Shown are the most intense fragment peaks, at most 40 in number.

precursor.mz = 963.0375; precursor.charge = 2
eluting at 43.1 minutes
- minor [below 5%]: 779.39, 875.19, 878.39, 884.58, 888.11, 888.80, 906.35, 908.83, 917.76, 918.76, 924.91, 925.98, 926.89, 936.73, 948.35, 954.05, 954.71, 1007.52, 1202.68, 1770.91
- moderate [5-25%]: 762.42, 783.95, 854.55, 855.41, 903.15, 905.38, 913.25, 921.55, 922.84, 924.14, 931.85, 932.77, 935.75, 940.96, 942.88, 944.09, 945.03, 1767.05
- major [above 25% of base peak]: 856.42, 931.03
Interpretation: (+229.16)-ETGYVVERPSTTK(+229.16) - strong
Modified residues: a TMT 6/10/11-plex tag on the N-terminus and a TMT 6/10/11-plex tag on K13; Theoretical neutral mass: 1924.0671 Da; Explained intensity: 8%; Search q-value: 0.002; Observed mass: 1924.060 Da; Order not shown by the fragments: T2-V5, P9-K13
Peak labels: y5 = 762.42 | b5 = 779.39 | y12 2+ = 783.95 | b6 = 878.39 | parent-H2O 2+ = 954.05 | b7 = 1007.52

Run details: The sample was obtained from Homo sapiens. Sample conditions: fraction: 17. Digestion protease: trypsin. Fragment spectra were generated by CID and measured on Orbitrap Fusion Lumos. MS2 resolution: low (0.5 m/z tolerance).